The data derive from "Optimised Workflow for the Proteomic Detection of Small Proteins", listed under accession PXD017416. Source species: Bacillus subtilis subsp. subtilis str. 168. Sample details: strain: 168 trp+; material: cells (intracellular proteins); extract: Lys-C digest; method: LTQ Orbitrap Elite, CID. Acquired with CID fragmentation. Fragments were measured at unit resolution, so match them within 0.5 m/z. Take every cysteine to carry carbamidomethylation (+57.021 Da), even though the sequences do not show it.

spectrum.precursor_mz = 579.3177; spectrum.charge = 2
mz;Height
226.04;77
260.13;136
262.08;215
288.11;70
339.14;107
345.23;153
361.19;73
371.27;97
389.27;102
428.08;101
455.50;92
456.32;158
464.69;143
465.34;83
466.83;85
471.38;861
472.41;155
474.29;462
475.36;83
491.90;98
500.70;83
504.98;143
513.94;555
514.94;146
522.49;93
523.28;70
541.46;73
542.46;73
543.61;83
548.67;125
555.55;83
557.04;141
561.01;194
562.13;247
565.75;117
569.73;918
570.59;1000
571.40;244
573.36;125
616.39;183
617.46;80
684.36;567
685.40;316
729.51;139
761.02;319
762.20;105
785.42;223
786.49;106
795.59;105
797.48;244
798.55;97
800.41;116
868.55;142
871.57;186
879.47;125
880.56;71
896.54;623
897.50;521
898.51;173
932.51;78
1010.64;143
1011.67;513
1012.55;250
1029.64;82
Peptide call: NANRLDLVDK
Match confidence: 0.99
Modified residues: none
Precursor error: +0.7 ppm
Matched intensity: 38%
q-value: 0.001
Taxon: Bacillus subtilis
Cleavage: one end was not made by the enzyme
Order not shown by the fragments: A2-R4, L5-D6
Ions assigned: {"570.59": "precursor-H2O^2+", "896.54": "b8", "684.36": "b6", "1011.67": "b9", "474.29": "y4", "685.40": "b6 13C", "1012.55": "b9 13C", "797.48": "b7", "262.08": "y2", "456.32": "b4", "868.55": "a8", "879.47": "b8-NH3", "798.55": "b7 13C", "522.49": "y9^2+", "475.36": "y4 13C", "361.19": "y3", "541.46": "a5", "880.56": "b8-NH3 13C"}